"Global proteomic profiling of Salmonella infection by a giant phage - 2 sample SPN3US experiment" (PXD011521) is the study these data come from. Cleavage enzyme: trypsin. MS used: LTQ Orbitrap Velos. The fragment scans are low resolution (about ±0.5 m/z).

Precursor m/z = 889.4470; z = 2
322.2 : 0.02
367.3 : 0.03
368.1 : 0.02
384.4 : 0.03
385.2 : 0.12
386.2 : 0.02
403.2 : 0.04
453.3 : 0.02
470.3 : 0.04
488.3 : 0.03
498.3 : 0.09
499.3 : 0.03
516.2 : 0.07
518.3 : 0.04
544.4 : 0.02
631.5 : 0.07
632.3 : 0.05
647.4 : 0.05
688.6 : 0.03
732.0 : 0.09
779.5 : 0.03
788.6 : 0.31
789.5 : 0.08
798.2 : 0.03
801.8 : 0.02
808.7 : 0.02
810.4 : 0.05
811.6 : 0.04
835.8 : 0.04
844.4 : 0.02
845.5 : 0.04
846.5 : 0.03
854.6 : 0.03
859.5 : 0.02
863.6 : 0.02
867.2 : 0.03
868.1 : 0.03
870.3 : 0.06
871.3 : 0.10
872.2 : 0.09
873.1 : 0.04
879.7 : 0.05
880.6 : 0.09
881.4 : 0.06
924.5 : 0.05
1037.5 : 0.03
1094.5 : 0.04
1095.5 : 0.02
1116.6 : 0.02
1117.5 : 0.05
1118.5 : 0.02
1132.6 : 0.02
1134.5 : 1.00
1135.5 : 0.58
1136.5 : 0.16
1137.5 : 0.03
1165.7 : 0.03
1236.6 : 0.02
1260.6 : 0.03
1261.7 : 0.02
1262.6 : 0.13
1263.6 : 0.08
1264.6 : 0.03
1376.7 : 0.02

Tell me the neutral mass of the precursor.
It comes to 1776.879 Da, via (m/z − 1.00728) × 2.

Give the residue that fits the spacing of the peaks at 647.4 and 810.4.
The interval measures 163.0 and matches tyrosine (Y), residue mass 163.1.

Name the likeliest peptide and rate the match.
SDISLKPLNYENAGEK, 99%

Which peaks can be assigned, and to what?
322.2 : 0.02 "n/a"
367.3 : 0.03 "n/a"
368.1 : 0.02 "n/a"
384.4 : 0.03 "n/a"
385.2 : 0.12 "b4-18"
386.2 : 0.02 "n/a"
403.2 : 0.04 "b4"
453.3 : 0.02 "n/a"
470.3 : 0.04 "n/a"
488.3 : 0.03 "a5"
498.3 : 0.09 "b5-18"
499.3 : 0.03 "n/a"
516.2 : 0.07 "b5"
518.3 : 0.04 "y5"
544.4 : 0.02 "n/a"
631.5 : 0.07 "n/a"
632.3 : 0.05 "n/a"
647.4 : 0.05 "y6"
688.6 : 0.03 "n/a"
732.0 : 0.09 "y13^2"
779.5 : 0.03 "n/a"
788.6 : 0.31 "y14^2"
789.5 : 0.08 "n/a"
798.2 : 0.03 "n/a"
801.8 : 0.02 "n/a"
808.7 : 0.02 "n/a"
810.4 : 0.05 "y7"
811.6 : 0.04 "n/a"
835.8 : 0.04 "n/a"
844.4 : 0.02 "n/a"
845.5 : 0.04 "n/a"
846.5 : 0.03 "n/a"
854.6 : 0.03 "b8"
859.5 : 0.02 "n/a"
863.6 : 0.02 "n/a"
867.2 : 0.03 "n/a"
868.1 : 0.03 "n/a"
870.3 : 0.06 "n/a"
871.3 : 0.10 "n/a"
872.2 : 0.09 "n/a"
873.1 : 0.04 "n/a"
879.7 : 0.05 "n/a"
880.6 : 0.09 "prec-18^2"
881.4 : 0.06 "n/a"
924.5 : 0.05 "y8"
1037.5 : 0.03 "y9"
1094.5 : 0.04 "n/a"
1095.5 : 0.02 "n/a"
1116.6 : 0.02 "y10-18"
1117.5 : 0.05 "y10-17"
1118.5 : 0.02 "y10-17+i"
1132.6 : 0.02 "n/a"
1134.5 : 1.00 "y10"
1135.5 : 0.58 "y10+i"
1136.5 : 0.16 "n/a"
1137.5 : 0.03 "n/a"
1165.7 : 0.03 "n/a"
1236.6 : 0.02 "n/a"
1260.6 : 0.03 "b11"
1261.7 : 0.02 "b11+i"
1262.6 : 0.13 "y11"
1263.6 : 0.08 "y11+i"
1264.6 : 0.03 "n/a"
1376.7 : 0.02 "n/a"

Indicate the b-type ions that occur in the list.
b4, b5, b8 and b11.

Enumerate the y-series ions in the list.
y5, y6, y7, y8, y9, y10, y11, y13 and y14.